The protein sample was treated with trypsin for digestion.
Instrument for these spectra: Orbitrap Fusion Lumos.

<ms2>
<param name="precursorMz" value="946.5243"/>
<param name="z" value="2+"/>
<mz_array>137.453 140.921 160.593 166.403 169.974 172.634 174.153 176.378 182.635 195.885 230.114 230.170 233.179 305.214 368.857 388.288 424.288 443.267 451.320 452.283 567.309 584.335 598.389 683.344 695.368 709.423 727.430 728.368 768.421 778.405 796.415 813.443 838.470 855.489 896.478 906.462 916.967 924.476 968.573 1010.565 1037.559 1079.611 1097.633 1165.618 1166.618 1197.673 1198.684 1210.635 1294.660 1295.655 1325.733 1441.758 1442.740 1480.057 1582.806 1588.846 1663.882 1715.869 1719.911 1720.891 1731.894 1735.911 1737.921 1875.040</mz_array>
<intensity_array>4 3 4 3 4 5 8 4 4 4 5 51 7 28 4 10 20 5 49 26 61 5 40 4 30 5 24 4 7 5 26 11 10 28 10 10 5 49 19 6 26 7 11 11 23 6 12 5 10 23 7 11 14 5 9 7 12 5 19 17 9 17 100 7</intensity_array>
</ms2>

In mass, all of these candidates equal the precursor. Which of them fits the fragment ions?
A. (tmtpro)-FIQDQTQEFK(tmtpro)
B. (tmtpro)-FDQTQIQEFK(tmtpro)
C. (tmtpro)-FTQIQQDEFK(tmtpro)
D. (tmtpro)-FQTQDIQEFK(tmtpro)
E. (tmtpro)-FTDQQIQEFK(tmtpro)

B. Matched b and y fragment ions: 8 for A, 15 for B, 6 for C, 10 for D and 11 for E.

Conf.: 0.99
Explained peaks:
* 451.320 = y1
* 598.389 = y2
* 727.430 = y3
* 855.489 = y4
* 968.573 = y5
* 1197.673 = y7
* 1325.733 = y8
* 452.283 = b1
* 567.309 = b2
* 695.368 = b3
* 796.415 = b4
* 924.476 = b5
* 1037.559 = b6
* 1165.618 = b7
* 1294.660 = b8
* 709.423 = y3-H2O
* 838.470 = y4-NH3
* 1079.611 = y6-NH3
* 778.405 = b4-H2O
* 906.462 = b5-H2O
* 424.288 = a1
* 768.421 = a4
* 896.478 = a5
* 230.114 = internal-QT
* 305.214 = intact tag